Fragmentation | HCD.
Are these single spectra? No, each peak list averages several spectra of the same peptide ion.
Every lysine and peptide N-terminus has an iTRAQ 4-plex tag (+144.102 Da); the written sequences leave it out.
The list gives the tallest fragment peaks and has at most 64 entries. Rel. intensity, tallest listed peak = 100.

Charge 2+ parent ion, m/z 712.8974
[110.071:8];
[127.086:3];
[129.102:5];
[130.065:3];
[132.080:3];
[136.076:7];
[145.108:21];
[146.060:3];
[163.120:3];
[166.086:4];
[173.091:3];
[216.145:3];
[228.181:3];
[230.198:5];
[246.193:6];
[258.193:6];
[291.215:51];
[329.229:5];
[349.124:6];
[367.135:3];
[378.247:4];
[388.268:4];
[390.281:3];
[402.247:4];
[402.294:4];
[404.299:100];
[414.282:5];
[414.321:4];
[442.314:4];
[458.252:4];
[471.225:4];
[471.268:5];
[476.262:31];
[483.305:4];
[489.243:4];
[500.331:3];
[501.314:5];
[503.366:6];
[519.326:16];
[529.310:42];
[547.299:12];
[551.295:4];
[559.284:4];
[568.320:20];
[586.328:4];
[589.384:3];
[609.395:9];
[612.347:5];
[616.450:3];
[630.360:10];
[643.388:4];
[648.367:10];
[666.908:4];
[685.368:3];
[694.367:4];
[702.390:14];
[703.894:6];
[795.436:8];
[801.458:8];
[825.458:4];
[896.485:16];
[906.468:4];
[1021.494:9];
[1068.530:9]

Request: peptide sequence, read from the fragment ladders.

Precursor neutral mass is 1423.780 Da (m/z 712.8974, charge state 2+).

y-ion ladder, read starting at the C-terminus, from H2O plus a proton (19.018):
y1 291.215: +272.197 = K(+144.10)
y2 404.299: +113.084 = L/I
y3 519.326: +115.027 = D
y4 648.367: +129.041 = E
y5 795.436: +147.069 = F
y6 896.485: +101.049 = T
y8 1068.530: +172.045 = a gap, perhaps D + G
Going from the last y ion to the whole peptide (MH+): 356.26 = a gap, perhaps L/I + V, after taking off the terminal +144.10

The b series is read from the N-terminus and starts from a proton (1.007):
b1 258.193: +257.186 = L/I with the terminal +144.10
b(n) 414.282: +156.089 = a gap, perhaps R, or G + V
b(n) 529.310: +115.028 = D
b(n) 630.360: +101.050 = T
b(n) 906.468: +276.108 = a gap, perhaps E + F
b(n) 1021.494: +115.026 = D
MH+ less water exceeds the last b ion by 385.28, corresponding to a gap, perhaps K(+144.10) + L/I

Across the two ladders, b 258.193 to the complement of y 1068.530: 99.07 = V
Across the two ladders, b 414.282 to the complement of y 1068.530: 57.02 = G

The peptide LVGDTFEDLK is the match, with a theoretical mass of 1423.780 Da. The ladders do not distinguish L from I.

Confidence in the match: 99%
Explained peaks:
ion	m/z
y1+	291.215
y2+	404.299
y3+	519.326
y4+	648.367
y5+	795.436
y6+	896.485
y8+	1068.530
b1+	258.193
b3+	414.282
b4+	529.310
b5+	630.360
b7+	906.468
b8+	1021.494
y3-H2O+	501.314
b5-H2O+	612.347
a1+	230.198
p-H2O++	703.894
whole tag	145.108